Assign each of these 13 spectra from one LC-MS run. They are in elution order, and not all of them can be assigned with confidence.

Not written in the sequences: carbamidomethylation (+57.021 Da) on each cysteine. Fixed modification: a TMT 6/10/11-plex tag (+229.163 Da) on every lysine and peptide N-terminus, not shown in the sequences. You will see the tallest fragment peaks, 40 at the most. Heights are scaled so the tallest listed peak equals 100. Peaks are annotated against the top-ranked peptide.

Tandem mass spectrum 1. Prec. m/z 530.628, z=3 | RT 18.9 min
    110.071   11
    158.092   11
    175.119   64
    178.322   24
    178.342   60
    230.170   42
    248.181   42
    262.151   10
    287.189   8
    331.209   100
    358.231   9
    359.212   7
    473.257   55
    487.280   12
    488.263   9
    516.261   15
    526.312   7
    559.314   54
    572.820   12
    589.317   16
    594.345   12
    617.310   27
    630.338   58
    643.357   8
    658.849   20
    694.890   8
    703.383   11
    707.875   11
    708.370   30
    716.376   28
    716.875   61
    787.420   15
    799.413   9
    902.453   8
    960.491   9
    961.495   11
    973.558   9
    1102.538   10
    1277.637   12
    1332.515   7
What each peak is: 175.119 y1, 331.209 y3, 973.558 y7, 487.280 y7++, 559.314 y9++, 287.189 b1, 358.231 b2, 473.257 b3, 617.310 b5, 572.820 b8++, 630.338 b9++, 658.849 b10++, 708.370 b11++, 158.092 y1-NH3, 589.317 a5, 230.170 cleaved tag
Rank 1: GADGSP[+15.9949]GKDGVR [more likely than not, 75%]; or something else [less likely, 25%]

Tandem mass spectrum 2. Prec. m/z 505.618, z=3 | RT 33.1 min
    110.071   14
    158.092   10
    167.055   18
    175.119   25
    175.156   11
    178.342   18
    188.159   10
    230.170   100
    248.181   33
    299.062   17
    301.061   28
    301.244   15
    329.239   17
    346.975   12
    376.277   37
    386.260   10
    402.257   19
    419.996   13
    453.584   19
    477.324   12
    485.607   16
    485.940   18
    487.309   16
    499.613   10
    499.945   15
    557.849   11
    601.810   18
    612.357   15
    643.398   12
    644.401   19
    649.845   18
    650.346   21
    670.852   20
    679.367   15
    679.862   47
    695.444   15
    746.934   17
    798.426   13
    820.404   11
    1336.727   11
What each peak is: 175.119 y1, 695.444 y3, 329.239 b1, 386.260 b2, 612.357 b4, 820.404 b6, 158.092 y1-NH3, 301.244 a1, 499.613 prec-H2O+++, 499.945 prec-NH3+++, 230.170 cleaved tag
Rank 1: VGPEADKYR with a sodium ion in place of a proton (+21.982 Da); the site is not settled [highly likely, 90%]
Taxon: Homo sapiens

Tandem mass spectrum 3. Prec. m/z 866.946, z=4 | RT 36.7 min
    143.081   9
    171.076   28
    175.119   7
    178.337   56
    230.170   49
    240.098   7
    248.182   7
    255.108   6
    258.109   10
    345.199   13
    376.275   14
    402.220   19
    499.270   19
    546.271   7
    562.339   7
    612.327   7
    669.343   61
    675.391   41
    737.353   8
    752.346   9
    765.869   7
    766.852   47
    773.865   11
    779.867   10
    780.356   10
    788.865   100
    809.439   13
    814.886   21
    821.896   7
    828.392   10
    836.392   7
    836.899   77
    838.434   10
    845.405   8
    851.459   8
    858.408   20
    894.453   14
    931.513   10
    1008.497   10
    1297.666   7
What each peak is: 376.275 y1, 562.339 y3, 675.391 y4, 931.513 y7, 851.459 y13++, 345.199 b1, 402.220 b2, 499.270 b3, 612.327 b4, 669.343 b5, 894.453 b8, 1008.497 b9, 240.098 internal P[+15.9949]GS-H2O, 258.109 internal P[+15.9949]GS, 230.170 cleaved tag
Rank 1: DGPP[+15.9949]GPAGNTGAP[+15.9949]GSP[+15.9949]GVSGPKGDAGQP[+15.9949]GEK [about even, 40%]; or something else [about even, 60%]

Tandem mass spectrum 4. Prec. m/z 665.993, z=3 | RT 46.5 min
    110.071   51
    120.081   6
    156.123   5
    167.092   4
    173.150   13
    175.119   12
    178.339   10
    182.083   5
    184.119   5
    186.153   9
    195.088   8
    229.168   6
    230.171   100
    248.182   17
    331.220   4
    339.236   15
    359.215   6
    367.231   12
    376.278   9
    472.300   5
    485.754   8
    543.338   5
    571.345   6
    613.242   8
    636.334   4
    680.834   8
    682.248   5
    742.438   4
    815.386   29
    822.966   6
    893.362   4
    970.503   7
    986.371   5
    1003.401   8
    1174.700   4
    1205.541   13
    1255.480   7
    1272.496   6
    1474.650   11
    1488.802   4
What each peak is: no ion series assigned
Rank 1: not identified

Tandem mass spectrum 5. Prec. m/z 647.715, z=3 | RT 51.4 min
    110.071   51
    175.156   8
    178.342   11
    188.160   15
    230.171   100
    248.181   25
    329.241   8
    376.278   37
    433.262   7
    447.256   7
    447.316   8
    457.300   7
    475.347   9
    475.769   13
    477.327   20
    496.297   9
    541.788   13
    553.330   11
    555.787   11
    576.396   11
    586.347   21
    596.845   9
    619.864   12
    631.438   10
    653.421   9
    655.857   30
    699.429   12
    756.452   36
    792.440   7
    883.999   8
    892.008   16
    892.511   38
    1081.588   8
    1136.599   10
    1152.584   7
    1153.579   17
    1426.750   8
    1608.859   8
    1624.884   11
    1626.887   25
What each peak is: 376.278 y1, 447.316 y2, 631.438 y4, 655.857 b7++, 230.171 cleaved tag
Rank 1: SKQLEEDIAAK, carrying a sodium ion in place of a proton (+21.982 Da) at an undetermined site [about even, 40%]; or something else [about even, 60%]

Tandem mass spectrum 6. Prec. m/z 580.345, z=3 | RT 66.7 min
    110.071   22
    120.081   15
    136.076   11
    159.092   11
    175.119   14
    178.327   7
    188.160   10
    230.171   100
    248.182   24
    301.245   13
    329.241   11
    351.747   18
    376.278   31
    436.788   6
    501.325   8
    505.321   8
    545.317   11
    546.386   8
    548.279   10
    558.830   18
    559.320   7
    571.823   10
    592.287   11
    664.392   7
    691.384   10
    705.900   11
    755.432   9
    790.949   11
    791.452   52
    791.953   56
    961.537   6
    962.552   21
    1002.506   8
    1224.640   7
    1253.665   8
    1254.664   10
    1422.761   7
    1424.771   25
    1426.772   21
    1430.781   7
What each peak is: 376.278 y1, 546.386 y3, 962.552 y7, 705.900 y11++, 329.241 b1, 501.325 b3, 664.392 b4, 301.245 a1, 136.076 imm. Y, 230.171 cleaved tag
Rank 1: VATYLPAPEGLK with a sodium ion in place of a proton (+21.982 Da) (unlocalised) [highly likely, 90%]
Taxon: Homo sapiens

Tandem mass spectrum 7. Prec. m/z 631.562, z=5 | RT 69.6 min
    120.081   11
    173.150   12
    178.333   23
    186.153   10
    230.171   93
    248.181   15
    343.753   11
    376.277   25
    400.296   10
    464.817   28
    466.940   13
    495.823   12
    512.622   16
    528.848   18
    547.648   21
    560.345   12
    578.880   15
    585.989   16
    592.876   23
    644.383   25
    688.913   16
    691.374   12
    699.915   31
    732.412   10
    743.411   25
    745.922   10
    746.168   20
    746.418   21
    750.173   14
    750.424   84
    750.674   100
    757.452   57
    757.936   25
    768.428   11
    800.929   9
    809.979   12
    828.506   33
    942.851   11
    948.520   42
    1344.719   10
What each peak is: 376.277 y1, 495.823 y4++, 560.345 y5++, 688.913 y8++, 809.979 y10++, 585.989 y11+++, 343.753 b2++, 400.296 b3++, 464.817 b4++, 528.848 b5++, 592.876 b6++, 768.428 b9++, 230.171 cleaved tag
Rank 1: VKLEQQVDDLEGSLEQEKK with a sodium ion in place of a proton (+21.982 Da) (unlocalised) [highly likely, 90%]

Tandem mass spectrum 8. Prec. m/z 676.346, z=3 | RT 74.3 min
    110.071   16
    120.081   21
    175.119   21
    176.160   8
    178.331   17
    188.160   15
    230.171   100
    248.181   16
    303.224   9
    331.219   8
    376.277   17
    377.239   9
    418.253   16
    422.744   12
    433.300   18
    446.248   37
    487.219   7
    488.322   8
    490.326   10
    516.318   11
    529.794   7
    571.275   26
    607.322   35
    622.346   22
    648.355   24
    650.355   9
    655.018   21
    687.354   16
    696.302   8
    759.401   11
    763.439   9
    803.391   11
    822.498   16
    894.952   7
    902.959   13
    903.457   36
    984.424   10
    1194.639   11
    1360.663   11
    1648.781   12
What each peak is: 376.277 y1, 433.300 y2, 822.498 y5, 529.794 y7++, 331.219 b1, 446.248 b2, 303.224 a1, 418.253 a2, 655.018 prec-CH4SO+++, 120.081 imm. F, 230.171 cleaved tag
Rank 1: TDM[+15.9949]FQTVDLFEGK plus a sodium ion in place of a proton (+21.982 Da), site not determined [highly likely, 90%]
Taxon: Homo sapiens

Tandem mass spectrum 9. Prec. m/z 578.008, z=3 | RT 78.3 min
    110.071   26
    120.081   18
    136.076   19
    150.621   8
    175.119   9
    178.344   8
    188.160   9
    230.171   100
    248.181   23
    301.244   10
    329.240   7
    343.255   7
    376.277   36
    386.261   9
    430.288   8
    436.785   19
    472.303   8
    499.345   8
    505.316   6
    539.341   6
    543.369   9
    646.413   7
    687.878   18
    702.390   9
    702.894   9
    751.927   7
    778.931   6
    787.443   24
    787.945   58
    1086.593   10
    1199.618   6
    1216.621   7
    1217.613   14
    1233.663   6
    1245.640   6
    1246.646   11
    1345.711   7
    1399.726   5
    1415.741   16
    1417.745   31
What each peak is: 376.277 y1, 1086.593 y7, 1233.663 y8, 702.390 y10++, 329.240 b1, 386.261 b2, 499.345 b3, 646.413 b4, 301.244 a1, 120.081 imm. F, 136.076 imm. Y, 230.171 cleaved tag, 702.894 y10++ M+1
Rank 1: VGIFPISYVEK and a sodium ion in place of a proton (+21.982 Da), position not fixed by the fragments [highly likely, 90%]
Taxon: Homo sapiens

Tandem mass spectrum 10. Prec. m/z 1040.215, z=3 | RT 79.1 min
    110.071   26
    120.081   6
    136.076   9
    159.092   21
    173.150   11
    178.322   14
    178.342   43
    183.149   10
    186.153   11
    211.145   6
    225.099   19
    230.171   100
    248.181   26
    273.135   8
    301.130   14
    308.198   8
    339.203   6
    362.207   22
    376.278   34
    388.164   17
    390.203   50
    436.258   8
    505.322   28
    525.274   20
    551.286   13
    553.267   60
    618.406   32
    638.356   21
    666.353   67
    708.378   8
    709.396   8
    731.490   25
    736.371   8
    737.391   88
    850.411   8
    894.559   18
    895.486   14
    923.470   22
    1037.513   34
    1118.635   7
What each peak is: 376.278 y1, 505.322 y2, 618.406 y3, 731.490 y4, 894.559 y5, 390.203 b1, 553.267 b2, 666.353 b3, 737.391 b4, 923.470 b5, 1037.513 b6, 362.207 a1, 525.274 a2, 638.356 a3, 709.396 a4, 183.149 internal PL-CO, 211.145 internal PL, 225.099 internal SH, 273.135 internal WN-CO, 301.130 internal WN, 308.198 internal PPL, 339.203 internal PLQ, 388.164 internal SHY, 436.258 internal PPLQ, 551.286 internal PPLQD, 110.071 imm. H, 136.076 imm. Y, 159.092 imm. W, 230.171 cleaved tag
Rank 1: CYLAWNPPLQDGGANISHYIIEK at M+1 [highly likely, 95%]
Theoretical neutral mass: 3116.6159 Da; Taxon: Homo sapiens

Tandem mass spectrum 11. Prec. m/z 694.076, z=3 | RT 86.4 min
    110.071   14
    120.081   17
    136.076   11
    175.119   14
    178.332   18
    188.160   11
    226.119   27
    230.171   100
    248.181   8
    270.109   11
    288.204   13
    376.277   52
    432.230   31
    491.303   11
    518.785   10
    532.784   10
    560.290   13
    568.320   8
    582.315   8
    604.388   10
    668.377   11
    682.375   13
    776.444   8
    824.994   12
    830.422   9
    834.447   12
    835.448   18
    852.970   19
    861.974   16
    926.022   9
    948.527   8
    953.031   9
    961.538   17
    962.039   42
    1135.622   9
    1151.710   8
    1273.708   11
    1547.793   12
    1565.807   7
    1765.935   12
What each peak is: no ion series assigned
Rank 1: unidentified

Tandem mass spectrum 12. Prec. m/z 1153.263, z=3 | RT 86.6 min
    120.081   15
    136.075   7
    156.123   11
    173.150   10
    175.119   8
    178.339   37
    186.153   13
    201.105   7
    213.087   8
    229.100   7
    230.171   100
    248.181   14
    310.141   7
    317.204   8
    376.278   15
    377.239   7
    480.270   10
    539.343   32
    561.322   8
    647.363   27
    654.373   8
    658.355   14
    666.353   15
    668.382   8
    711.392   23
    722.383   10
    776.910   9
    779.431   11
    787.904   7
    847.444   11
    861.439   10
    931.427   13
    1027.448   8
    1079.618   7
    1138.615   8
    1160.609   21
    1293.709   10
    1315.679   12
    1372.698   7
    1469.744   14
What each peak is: no ion series assigned
Rank 1: unidentified

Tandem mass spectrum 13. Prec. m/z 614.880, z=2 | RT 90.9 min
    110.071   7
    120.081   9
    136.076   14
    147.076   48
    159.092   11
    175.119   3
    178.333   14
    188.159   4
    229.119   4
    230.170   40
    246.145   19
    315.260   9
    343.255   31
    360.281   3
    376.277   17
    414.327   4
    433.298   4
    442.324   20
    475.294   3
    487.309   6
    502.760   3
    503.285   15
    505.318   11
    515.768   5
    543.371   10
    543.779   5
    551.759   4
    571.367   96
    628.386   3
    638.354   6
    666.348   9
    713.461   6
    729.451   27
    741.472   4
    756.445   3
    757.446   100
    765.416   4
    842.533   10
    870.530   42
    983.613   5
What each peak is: 147.076 y1, 246.145 y2, 343.255 b1, 442.324 b2, 571.367 b3, 757.446 b4, 870.530 b5, 983.613 b6, 229.119 y2-NH3, 315.260 a1, 414.327 a2, 543.371 a3, 729.451 a4, 842.533 a5, 159.092 imm. W, 230.170 cleaved tag
Rank 1: LVEWIIVQ [almost certain, 99%]
Theoretical neutral mass: 1227.7430 Da; Taxon: Homo sapiens; Specificity: one end was not made by the enzyme

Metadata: The sample analysed here came from Homo sapiens. The study screens proteins in lower extremity arteries from patients with type 2 diabetes and from non-diabetic controls to find therapeutic targets for diabetic vascular complications. Three diabetic and three control artery samples, obtained at amputation, were labelled with a 6-plex TMT and measured together in repeated injections. Digestion was done with trypsin. The instrument in this experiment was TripleTOF 5600; ions were fragmented by HCD.